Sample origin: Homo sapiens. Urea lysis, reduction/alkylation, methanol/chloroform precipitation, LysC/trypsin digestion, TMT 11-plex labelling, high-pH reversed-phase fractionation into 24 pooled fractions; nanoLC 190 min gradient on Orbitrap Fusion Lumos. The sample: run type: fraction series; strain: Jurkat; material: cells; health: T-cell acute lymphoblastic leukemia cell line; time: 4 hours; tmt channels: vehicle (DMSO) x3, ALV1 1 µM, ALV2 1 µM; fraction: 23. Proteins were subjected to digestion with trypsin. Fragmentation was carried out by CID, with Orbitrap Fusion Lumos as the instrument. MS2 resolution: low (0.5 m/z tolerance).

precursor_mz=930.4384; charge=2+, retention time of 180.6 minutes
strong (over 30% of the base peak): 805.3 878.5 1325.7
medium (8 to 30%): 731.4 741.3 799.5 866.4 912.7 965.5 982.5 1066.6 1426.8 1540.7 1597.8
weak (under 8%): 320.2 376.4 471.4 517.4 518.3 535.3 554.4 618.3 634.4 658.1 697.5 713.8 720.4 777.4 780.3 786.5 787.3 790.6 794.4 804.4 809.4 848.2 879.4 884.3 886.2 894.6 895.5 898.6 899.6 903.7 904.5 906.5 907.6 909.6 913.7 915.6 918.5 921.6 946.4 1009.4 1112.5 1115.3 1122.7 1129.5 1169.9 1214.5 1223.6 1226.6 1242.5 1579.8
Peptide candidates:
1. (tmt)-GSDELFSTC(cam)VTNGPF [99%]
Share of listed intensity explained: 48%
Bonds covered: 10 of 14
Organism: Homo sapiens
Observed mass: 1858.862 Da
Specificity: one end was not made by the enzyme
Fragment ions: {"320.2": "y3", "471.4": "b3-18", "517.4": "y5-18", "518.3": "y5-17", "535.3": "y5", "618.3": "b4", "634.4": "y6", "731.4": "b5", "777.4": "y7-17", "794.4": "y7", "878.5": "b6", "879.4": "b6+i", "895.5": "y8", "921.6": "parent-18^2", "965.5": "b7 or y9-17", "982.5": "y9", "1066.6": "b8", "1112.5": "y10-17", "1129.5": "y10", "1226.6": "b9", "1242.5": "y11", "1325.7": "b10", "1426.8": "b11", "1540.7": "b12", "1579.8": "b13-18", "1597.8": "b13"}